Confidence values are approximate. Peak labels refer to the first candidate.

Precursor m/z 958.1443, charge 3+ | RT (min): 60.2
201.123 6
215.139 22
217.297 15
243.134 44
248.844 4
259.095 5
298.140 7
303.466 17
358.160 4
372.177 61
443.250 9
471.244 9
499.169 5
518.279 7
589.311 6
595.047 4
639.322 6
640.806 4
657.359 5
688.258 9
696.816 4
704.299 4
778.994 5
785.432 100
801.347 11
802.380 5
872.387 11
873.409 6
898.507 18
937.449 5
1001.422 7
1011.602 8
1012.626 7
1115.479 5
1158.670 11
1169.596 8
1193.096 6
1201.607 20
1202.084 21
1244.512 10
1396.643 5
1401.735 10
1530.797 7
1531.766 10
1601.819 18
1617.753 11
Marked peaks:
a2 215.14
b2 243.13
int(EE) 259.10
int(PAE) 298.14
int(EEV) 358.16
b3 372.18
a4 443.25
b4 471.24
y4 518.28
y5 589.31
int(PVAHFS) 639.32
int(PAEDM[Oxidation]Q) 688.26
y7 785.43
y8 898.51
y9 1011.60
y10 1158.67
y13 1530.80
y14 1601.82
Proposed peptides:
* IEEVPAEDM[Oxidation]QLAENEFLIPVAHFSK, 99%
Modifications: oxidation on M9
Calculated monoisotopic mass: 2871.4001 Da
Mass error: +3.8 ppm
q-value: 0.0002
Neutral mass: 2871.411 Da
Stretches of unproven order: I1-E2, P5-L11, E13-E15, P19-V20, H22-K25

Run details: The biological source of the sample is Drosophila melanogaster. Cells were separated with a subcellular protein fractionation kit with an adapted MNase step, then digested by iST with SP3. Peptides were run on nanoLC C18 with a 50-min gradient and DDA on a Q Exactive HF or Orbitrap Exploris 480. The proteins had been digested by trypsin. Note that the data were acquired on Q Exactive HF with HCD fragmentation.